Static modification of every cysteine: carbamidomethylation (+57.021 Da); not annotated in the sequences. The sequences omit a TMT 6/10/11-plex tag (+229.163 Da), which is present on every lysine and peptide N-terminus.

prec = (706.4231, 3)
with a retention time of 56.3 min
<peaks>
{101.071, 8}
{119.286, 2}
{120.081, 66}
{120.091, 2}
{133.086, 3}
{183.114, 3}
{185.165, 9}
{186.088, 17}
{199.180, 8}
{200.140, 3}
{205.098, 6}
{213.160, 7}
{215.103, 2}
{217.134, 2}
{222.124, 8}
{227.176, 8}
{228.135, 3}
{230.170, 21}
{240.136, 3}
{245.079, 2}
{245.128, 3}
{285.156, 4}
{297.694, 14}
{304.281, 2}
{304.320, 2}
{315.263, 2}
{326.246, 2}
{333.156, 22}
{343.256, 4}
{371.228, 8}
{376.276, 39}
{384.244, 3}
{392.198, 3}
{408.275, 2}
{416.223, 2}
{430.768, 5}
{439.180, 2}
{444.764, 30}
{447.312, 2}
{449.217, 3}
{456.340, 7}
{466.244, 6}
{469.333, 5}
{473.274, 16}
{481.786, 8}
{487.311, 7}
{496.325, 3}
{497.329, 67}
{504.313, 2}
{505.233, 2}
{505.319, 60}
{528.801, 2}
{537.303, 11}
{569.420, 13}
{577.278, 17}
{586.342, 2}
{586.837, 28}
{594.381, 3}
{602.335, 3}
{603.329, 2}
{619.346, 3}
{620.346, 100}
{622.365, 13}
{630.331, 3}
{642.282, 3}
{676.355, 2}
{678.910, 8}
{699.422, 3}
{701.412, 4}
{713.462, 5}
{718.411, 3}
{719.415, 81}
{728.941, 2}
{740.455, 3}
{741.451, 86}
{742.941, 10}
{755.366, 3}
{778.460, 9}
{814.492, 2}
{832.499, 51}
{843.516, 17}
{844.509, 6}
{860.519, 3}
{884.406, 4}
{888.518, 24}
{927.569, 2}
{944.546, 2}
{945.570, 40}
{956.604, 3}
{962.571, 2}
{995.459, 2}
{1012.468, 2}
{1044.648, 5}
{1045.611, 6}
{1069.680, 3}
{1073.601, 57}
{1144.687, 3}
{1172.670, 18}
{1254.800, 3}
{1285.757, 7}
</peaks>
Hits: {"PGLPFFGQVLLVDEK": "confident"}
Mods: only the fixed ones
Molecular formula: C96[13C]8H163N19[15N]2O25
Calculated mass: 2116.2338 Da
Intensity explained: 70%
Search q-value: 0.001
Observed mass: 2116.247 Da
Stretches of unproven order: P1-G2, G7-Q8
Marked peaks:
- 620.346: y_3
- 741.451: b_5
- 719.415: y_4
- 497.329: b_3
- 120.081: immonium F
- 505.319: y_2
- 1073.601: b_8
- 832.499: y_5
- 376.276: y_1
- 888.518: b_6
- 333.156: internal-FGQ
- 230.170: intact tag
- 1172.670: b_9
- 186.088: internal-GQ
- 577.278: internal-PFFGQ
- 185.165: internal-VL-CO
- 101.071: immonium Q
- 227.176: internal-LL
- 199.180: internal-LL-CO
- 1285.757: b_10
- 487.311: y_2-H2O
- 213.160: internal-VL
- 205.098: internal-FG
- 1045.611: a_8
- 469.333: a_3
- 1044.648: y_7
- 285.156: internal-GQV
- 228.135: internal-QV
- 602.335: y_3-H2O
- 384.244: b_2
- 200.140: internal-QV-CO
- 245.128: internal-PF
- 860.519: a_6
- 449.217: internal-PFFG
- 594.381: b_4
- 392.198: internal-PFF
- 326.246: internal-VLL
- 814.492: y_5-H2O
- 927.569: y_6-H2O
- 215.103: internal-VD
- 217.134: internal-PF-CO
- 245.079: internal-DE

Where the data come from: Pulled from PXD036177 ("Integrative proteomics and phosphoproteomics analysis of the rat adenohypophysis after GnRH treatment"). The sample material stems from Rattus norvegicus. Experimental condition: material: adenohypophysis; multiplexed conditions: negative control and GnRH (gonadorelin) treated. The sample was digested using trypsin. Instrument: Q Exactive HF; fragmentation: HCD.